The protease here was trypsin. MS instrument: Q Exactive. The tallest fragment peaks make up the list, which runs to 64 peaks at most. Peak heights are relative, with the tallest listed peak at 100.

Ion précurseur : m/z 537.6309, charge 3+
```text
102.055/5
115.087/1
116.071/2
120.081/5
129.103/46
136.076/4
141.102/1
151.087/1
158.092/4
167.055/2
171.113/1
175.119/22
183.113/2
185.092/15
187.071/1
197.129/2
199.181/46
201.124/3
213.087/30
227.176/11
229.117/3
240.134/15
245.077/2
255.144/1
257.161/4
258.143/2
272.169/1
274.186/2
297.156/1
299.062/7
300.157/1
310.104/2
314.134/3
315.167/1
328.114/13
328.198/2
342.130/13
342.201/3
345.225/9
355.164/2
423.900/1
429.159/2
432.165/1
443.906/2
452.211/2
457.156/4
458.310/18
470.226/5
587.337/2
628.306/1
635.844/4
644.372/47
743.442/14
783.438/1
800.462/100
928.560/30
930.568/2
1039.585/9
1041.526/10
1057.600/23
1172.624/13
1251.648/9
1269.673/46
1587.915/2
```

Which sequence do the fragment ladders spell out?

The precursor ion (m/z 537.6309, charge 3+) has a neutral mass of 1609.871 Da.

y series | from C-terminus | start H2O + H+ (19.018):
y1 175.119: +156.101 = R
y2 274.186: +99.067 = V
y3 345.225: +71.039 = A
y4 458.310: +113.085 = L/I
y(n) 644.372: +186.062 = maybe W, or A + D, or E + G; order not shown
y(n) 743.442: +99.070 = V
y(n) 800.462: +57.020 = G
y(n) 928.560: +128.098 = K
y(n) 1057.600: +129.040 = E
y(n) 1172.624: +115.024 = D
y(n) 1269.673: +97.049 = P
Step from the last y ion to MH+: 341.21 = residues left unassigned

b ladder as read from the N-terminus, with a proton (1.007) as the base:
b2 227.176: +226.169 = a gap consistent with L/I + L/I
b3 342.201: +115.025 = D

These steps get as far as <226.169>DPDEKGV<186.062>LAVR, leaving the gaps open. Mass does not tell L from I, so L stands for either.

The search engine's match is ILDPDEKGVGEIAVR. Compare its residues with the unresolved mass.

Gap 226.169 -> IL (226.168)
Gap 186.062 -> GE (186.064)
Calculated mass 1609.868 Da; observed 1609.871 Da.

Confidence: 0.99
Matched peaks:
immonium E: 102.06
y1-NH3: 158.09
int AV: 171.11
y1: 175.12
int DP-CO: 185.09
int GE: 187.07
a2: 199.18
int LD-CO: 201.12
int DP: 213.09
b2: 227.18
int LD: 229.12
int EK-H2O: 240.13
int DE: 245.08
y2-NH3: 257.16
int EK: 258.14
y2: 274.19
int EKG-H2O: 297.16
int GEI: 300.16
int EKG: 315.17
int DPD: 328.11
y3-NH3: 328.20
int PDE: 342.13
b3: 342.20
y3: 345.23
y12 3+: 423.90
int DPDE: 457.16
y4: 458.31
int PDEK: 470.23
y6: 644.37
y7: 743.44
y8-NH3: 783.44
y8: 800.46
y9: 928.56
y10-H2O: 1039.59
y10: 1057.60
y11: 1172.62
y12: 1269.67